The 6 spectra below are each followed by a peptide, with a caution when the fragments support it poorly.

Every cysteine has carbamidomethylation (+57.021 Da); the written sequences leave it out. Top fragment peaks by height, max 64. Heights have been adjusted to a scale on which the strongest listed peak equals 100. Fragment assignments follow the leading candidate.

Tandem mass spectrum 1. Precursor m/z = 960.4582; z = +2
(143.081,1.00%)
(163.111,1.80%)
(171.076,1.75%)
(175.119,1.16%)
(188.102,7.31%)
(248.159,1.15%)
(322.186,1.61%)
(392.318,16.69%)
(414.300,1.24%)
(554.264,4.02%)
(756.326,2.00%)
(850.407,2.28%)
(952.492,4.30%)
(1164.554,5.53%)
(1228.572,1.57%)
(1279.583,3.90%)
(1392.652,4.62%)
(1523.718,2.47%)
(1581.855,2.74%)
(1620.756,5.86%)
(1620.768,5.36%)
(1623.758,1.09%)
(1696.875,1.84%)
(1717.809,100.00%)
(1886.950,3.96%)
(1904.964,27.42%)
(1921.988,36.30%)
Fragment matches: none
Suggested sequence: none found

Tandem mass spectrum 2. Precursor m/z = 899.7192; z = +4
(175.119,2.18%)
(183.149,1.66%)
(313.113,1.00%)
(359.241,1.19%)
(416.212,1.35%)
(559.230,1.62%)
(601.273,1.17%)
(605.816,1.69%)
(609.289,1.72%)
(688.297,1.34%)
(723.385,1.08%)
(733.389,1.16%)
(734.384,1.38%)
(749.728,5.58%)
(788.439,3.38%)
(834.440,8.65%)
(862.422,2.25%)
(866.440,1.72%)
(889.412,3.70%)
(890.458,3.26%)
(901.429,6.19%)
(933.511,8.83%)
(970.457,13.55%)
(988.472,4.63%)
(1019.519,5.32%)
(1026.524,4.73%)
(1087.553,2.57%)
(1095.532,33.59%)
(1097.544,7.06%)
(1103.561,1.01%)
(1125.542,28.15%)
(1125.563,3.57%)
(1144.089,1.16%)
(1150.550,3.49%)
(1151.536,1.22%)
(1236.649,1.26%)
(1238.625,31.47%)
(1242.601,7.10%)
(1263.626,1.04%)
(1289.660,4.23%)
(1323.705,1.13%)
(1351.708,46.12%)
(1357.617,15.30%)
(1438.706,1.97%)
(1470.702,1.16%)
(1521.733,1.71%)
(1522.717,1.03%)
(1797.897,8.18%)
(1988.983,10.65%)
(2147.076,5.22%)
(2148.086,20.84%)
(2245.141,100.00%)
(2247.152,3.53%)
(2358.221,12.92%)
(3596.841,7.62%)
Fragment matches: 175.12: y1, 359.24: y3, 733.39: y6, 834.44: y7, 889.41: b8, 933.51: y8, 970.46: b9-H2O, 988.47: b9, 1026.52: b28 3+, 1097.54: b20 2+, 1125.54: b10, 1238.63: b11, 1323.71: a12, 1351.71: b12, 2148.09: y19, 2245.14: y20, 2358.22: y21
Suggested sequence: SGNTFRPEVHLLPPPSEELALNELVTLTCLAR plus a sodium ion in place of a proton (+21.982 Da), site not determined
Reliability: 40%

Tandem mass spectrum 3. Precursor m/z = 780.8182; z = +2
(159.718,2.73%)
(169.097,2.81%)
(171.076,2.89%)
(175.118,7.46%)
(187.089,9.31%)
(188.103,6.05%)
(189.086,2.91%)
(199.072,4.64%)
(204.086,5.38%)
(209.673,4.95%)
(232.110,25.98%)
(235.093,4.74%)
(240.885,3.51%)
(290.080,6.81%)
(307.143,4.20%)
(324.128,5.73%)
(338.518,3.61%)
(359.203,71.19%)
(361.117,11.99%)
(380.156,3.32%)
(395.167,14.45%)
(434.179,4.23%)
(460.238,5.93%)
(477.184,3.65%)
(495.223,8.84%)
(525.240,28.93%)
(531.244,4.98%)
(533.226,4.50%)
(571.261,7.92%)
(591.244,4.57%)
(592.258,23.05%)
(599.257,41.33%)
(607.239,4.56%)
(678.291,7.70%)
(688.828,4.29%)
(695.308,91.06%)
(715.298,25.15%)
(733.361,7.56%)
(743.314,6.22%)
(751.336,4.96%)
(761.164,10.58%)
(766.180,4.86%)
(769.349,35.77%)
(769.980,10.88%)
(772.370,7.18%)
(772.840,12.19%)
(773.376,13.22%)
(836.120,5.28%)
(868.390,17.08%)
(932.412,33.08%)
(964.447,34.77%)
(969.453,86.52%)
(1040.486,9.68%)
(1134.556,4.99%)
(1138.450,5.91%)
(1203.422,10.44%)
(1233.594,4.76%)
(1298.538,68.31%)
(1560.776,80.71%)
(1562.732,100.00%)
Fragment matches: 175.12: y1, 290.08: b2, 359.20: y3, 361.12: b3, 969.45: y9, 1040.49: y10
Suggested sequence: CEACAPGHFGDPSR
Reliability: 99%

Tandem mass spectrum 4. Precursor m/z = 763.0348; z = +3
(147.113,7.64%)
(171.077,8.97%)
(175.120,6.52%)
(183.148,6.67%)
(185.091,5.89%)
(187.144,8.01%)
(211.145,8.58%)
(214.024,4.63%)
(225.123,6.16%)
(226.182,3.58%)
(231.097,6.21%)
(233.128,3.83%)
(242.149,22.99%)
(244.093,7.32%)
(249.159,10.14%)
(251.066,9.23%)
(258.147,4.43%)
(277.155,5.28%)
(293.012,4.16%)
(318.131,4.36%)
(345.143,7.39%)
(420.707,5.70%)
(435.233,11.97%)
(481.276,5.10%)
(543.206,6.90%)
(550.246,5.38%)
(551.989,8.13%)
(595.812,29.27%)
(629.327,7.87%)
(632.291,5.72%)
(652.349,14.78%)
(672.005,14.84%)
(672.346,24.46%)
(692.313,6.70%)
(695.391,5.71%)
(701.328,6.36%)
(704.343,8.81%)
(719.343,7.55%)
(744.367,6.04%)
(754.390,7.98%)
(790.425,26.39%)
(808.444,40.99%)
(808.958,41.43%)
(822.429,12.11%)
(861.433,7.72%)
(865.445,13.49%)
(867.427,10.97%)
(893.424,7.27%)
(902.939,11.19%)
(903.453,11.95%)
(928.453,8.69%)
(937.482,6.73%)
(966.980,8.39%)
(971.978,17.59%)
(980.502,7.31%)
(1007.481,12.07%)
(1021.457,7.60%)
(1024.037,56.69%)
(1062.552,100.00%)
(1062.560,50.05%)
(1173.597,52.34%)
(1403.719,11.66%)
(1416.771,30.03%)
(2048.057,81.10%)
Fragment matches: none
Suggested sequence: no peptide assigned

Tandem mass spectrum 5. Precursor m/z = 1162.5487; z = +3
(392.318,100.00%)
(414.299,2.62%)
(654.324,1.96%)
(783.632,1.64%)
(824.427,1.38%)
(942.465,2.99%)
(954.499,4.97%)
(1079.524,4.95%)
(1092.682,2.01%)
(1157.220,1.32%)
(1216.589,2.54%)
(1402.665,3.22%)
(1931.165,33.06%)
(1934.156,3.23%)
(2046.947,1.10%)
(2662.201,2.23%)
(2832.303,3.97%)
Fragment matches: 654.32: b11-NH3 2+, 942.47: y7, 1079.52: y8, 1216.59: y9, 1402.67: y10, 2046.95: y15
Suggested sequence: YPIEHGIITNWDDMEK[+27.9949]IWHHTFYNELR
Reliability: 35%

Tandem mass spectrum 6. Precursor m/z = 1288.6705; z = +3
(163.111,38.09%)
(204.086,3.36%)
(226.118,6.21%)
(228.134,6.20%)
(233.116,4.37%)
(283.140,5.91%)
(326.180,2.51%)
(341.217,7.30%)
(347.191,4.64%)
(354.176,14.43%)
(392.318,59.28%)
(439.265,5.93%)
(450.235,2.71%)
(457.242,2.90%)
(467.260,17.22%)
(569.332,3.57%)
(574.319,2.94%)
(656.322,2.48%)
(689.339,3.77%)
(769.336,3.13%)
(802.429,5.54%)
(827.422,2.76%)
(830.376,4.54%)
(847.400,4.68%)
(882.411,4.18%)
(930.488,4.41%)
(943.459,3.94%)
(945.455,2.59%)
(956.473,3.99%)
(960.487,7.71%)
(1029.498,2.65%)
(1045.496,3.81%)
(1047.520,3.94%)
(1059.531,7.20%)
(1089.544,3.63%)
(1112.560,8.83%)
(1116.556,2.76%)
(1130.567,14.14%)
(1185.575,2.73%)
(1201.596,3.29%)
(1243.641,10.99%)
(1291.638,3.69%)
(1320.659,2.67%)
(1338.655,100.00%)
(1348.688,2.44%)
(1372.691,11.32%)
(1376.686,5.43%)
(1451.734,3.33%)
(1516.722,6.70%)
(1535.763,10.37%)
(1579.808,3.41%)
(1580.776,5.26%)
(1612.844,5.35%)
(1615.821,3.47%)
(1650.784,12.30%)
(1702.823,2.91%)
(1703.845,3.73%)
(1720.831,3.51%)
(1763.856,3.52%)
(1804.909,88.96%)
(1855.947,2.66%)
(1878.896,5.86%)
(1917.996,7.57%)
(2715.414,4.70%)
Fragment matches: 226.12: int PQ, 283.14: int PQG, 354.18: int PQGA, 457.24: y3, 467.26: int PQGAI, 827.42: y6, 830.38: b9-NH3, 847.40: b9, 943.46: b10-NH3, 956.47: y7, 960.49: b10, 1029.50: b11-H2O, 1047.52: b11, 1112.56: y9, 1320.66: y11-H2O, 1338.66: y11, 1376.69: b14, 1451.73: y12, 1516.72: b16-H2O, 1579.81: y14, 1615.82: b17-H2O, 1702.82: b18-H2O, 1703.85: b18-NH3, 1720.83: b18, 1804.91: y16, 1918.00: y17
Suggested sequence: GIFNSN[+0.9840]GGVLSSIETGVSIIIPQGAIPEGVEQEIYFK
Reliability: 75%
Other possibilities: GIFN[+0.9840]SNGGVLSSIETGVSIIIPQGAIPEGVEQEIYFK [15%]
Localization is not certain.

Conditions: Biological source: Homo sapiens. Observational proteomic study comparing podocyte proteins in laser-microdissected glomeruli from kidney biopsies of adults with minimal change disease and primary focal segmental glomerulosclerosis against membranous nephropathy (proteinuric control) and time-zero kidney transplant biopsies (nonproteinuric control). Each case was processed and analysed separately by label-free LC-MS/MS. FFPE kidney sections on PEN slides, deparaffinized; glomeruli laser-microdissected; proteins extracted by heating at 98°C in Tris/zwittergent, reduced with TCEP, alkylated with iodoacetamide, digested with trypsin/LysC; label-free LC-MS/MS on Q Exactive. Digestion protease: trypsin. Run on Q Exactive.